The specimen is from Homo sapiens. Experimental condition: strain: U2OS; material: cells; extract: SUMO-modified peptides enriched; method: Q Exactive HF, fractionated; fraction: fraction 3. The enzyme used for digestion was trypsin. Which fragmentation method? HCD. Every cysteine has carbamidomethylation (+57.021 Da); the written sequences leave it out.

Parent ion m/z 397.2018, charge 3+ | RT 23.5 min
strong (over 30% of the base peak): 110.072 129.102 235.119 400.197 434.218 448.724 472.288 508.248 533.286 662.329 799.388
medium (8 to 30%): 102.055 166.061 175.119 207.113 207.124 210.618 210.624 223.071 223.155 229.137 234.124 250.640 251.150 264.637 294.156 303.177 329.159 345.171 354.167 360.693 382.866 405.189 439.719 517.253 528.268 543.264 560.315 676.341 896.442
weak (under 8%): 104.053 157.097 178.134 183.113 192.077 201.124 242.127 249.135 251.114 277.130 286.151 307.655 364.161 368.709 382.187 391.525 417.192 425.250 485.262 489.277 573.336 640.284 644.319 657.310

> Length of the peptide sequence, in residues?
Number of residues: 9.

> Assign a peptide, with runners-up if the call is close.
  (carb)-LHPHEVMQR	99%

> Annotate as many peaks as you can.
{"102.055": "E immonium", "104.053": "M immonium", "110.072": "H immonium", "129.102": "a1", "157.097": "b1", "175.119": "y1", "207.124": "internal-HP-CO", "235.119": "internal-HP", "264.637": "b4++", "286.151": "y2-NH3", "294.156": "b2", "303.177": "y2", "329.159": "b5++", "345.171": "y8+++", "364.161": "internal-PHE", "391.525": "precursor-NH3+++", "400.197": "y6++", "417.192": "y3-NH3", "434.218": "y3", "439.719": "y7-H2O++", "448.724": "y7++", "517.253": "y8++", "528.268": "b4", "533.286": "y4", "644.319": "y5-H2O", "657.310": "b5", "662.329": "y5", "799.388": "y6", "896.442": "y7"}